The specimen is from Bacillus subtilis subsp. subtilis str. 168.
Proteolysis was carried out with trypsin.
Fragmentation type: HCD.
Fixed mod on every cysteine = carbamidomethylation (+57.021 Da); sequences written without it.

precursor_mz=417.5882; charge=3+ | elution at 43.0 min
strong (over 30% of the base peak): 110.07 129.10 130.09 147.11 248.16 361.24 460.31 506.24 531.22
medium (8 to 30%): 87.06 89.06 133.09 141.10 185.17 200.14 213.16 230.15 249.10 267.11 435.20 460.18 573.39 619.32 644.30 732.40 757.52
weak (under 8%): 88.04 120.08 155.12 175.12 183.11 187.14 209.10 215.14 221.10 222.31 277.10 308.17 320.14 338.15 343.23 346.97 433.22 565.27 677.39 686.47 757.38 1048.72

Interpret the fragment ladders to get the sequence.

The precursor appears at m/z 417.5882 with charge 3+; its neutral mass is 1249.743 Da.

Start at 19.018 (water plus a proton) and follow the y series from the C-terminus:
y1 147.11: +128.09 = K
y2 248.16: +101.05 = T
y3 361.24: +113.08 = L/I
y4 460.31: +99.07 = V
y5 573.39: +113.08 = L/I
y6 686.47: +113.08 = L/I
y7 757.52: +71.05 = A
The whole peptide (MH+) lies 493.23 above the last y ion, matching a gap, not read here

These singly charged ions give only part of the sequence: <gap 493.23>ALLVLTK. L stands for leucine or isoleucine, which have the same mass.

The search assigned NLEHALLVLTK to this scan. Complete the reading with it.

493.23 Da is NLEH, whose residues add up to 493.228.
Peptide mass: 1249.739 Da (calculated).

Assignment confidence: near certain
Marked peaks: 248.16 -> y2+, 361.24 -> y3+, 147.11 -> y1+, 460.31 -> y4+, 129.10 -> y1-H2O+, 110.07 -> H immonium, 130.09 -> y1-NH3+, 200.14 -> a2+, 185.17 -> int. LV-CO, 230.15 -> y2-H2O+, 213.16 -> int. LV, 249.10 -> int. EH-H2O, 267.11 -> int. EH, 87.06 -> a1+, 573.39 -> y5+, 757.52 -> y7+, 209.10 -> int. HA, 215.14 -> int. LT, 187.14 -> int. LT-CO, 320.14 -> int. EHA-H2O, 686.47 -> y6+, 565.27 -> b5+, 343.23 -> y3-H2O+, 338.15 -> int. EHA